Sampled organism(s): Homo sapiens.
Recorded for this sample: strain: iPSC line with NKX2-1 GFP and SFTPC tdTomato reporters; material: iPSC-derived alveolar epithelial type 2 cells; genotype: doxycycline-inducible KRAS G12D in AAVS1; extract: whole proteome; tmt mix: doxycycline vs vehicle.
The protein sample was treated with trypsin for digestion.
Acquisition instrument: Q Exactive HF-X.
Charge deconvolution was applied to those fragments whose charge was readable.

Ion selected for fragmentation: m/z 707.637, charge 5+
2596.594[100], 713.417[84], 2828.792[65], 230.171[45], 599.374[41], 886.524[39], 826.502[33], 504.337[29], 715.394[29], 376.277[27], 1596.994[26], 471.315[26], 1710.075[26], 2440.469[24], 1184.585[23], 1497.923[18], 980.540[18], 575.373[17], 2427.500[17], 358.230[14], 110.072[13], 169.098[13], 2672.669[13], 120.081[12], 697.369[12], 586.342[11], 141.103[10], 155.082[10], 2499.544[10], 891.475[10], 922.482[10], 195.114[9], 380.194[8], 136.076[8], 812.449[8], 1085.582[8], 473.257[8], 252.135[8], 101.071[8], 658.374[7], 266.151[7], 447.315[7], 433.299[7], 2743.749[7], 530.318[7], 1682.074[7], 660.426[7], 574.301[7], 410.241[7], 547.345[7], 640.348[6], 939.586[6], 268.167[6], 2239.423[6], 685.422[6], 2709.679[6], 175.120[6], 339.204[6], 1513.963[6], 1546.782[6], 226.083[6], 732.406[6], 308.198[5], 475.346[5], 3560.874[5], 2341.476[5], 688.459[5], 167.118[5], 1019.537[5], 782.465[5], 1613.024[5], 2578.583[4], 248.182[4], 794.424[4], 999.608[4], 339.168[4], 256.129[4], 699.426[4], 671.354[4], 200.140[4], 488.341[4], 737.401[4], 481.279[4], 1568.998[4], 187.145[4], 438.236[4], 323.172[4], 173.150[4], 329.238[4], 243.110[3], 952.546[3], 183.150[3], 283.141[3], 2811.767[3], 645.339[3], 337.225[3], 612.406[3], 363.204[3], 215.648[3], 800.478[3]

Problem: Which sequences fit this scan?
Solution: [TMT6plex]-GALQNIIPASTGAAK[TMT6plex]AVGK[TMT6plex]VIPELNGK[TMT6plex]
Match confidence: 0.99

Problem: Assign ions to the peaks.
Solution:
mz,ion
376.277,y1
433.299,y2
547.345,y3
660.426,y4
886.524,y6
999.608,y7
2239.423,y16
2427.500,y18
358.230,b2
471.315,b3
599.374,b4
713.417,b5
826.502,b6
939.586,b7
530.318,y3-NH3
2578.583,y20-NH3
685.422,a5
256.129,int. PAS
101.071,imm. Q
230.171,intact tag

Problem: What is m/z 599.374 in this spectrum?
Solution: The identity of the m/z 599.374 peak is b4: the first 4 residues (GALQ), charge 1+.